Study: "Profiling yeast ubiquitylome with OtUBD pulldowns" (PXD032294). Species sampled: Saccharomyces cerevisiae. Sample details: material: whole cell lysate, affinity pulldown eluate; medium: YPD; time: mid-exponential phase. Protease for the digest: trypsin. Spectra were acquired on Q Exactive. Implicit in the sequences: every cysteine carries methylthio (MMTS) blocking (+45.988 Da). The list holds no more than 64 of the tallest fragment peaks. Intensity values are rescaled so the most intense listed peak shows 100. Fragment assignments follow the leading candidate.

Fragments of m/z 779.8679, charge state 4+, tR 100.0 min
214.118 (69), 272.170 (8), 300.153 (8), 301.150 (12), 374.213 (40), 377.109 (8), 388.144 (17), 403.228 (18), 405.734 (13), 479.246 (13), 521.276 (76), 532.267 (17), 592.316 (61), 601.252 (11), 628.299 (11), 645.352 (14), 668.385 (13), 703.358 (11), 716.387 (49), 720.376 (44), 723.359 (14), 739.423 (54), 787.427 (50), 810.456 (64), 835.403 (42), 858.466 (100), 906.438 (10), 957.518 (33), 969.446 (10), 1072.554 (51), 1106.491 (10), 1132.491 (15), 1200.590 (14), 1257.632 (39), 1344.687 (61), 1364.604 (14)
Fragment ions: 374.213 (y3) | 521.276 (y4) | 592.316 (y5) | 720.376 (y6) | 835.403 (y7) | 906.438 (y8) | 1364.604 (y13) | 668.385 (b6) | 739.423 (b7) | 810.456 (b8) | 405.734 (b8^2) | 479.246 (b9^2) | 703.358 (y6-NH3) | 628.299 (b12-H2O^2) | 377.109 (int M[Oxidation]ND) | 388.144 (int ADSN)
Assignment: RPPGIFAAM[Oxidation]NDSVATAHADSNAADQAFAQR (probable, 90%)
Modified residues: oxidation on M9; Precursor mass error: -3.4 ppm; Share of listed intensity explained: 45%; Bond coverage: 11 of 29; Protein match: Myosin-5 (MYO5, Q04439); Residues: 475-504; Species: Saccharomyces cerevisiae